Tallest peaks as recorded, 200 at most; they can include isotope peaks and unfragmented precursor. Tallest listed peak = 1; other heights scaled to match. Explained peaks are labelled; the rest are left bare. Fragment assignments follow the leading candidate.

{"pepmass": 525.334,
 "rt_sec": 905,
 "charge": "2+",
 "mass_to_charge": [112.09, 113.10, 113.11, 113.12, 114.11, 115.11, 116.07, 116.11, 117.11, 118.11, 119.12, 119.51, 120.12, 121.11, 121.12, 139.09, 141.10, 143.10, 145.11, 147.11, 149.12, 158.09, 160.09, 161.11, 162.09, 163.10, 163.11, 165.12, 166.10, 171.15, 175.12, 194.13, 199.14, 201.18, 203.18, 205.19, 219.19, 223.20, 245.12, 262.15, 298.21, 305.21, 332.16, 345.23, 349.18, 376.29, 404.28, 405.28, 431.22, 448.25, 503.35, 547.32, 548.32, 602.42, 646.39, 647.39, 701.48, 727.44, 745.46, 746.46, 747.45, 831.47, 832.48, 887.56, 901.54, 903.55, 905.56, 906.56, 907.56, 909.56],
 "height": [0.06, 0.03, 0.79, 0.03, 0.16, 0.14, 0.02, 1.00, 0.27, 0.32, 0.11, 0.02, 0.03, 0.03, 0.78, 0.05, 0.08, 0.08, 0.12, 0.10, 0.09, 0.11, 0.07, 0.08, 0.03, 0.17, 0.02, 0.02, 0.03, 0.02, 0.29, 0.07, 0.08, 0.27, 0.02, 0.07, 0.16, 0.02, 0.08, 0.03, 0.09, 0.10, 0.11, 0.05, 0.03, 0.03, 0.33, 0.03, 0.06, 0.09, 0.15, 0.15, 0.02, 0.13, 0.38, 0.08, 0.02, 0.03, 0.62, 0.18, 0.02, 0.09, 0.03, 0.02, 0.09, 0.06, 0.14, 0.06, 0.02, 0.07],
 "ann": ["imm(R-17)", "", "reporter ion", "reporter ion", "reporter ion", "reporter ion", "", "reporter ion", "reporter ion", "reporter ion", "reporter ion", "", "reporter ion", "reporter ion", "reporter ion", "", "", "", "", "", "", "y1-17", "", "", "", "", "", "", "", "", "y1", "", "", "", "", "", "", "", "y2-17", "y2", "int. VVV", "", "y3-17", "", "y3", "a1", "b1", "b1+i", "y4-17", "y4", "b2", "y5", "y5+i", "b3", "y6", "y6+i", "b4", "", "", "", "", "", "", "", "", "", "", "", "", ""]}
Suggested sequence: (+304.21)-VVVVSSR
Confidence: 99%
Monoisotopic mass: 1048.6547 Da | Backbone bonds with an ion: 6 of 6 | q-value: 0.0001 | From protein: Si:ch211-107o10.3 (A0A3Q1GKV5) | Residues: 143-149 | Organism: Acanthochromis polyacanthus | Order not shown by the fragments: none

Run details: Species of origin: Acanthochromis polyacanthus. Sample details: material: whole brain; time: juvenile, 5 weeks old; extract: protein, tryptic peptides, SCX fractionated; mixed channels: control and elevated CO2 (short-term, long-term, inter-generational) for sensitive and tolerant parental phenotypes. The peptides come from proteins digested with trypsin. Spectra were acquired on Q Exactive HF.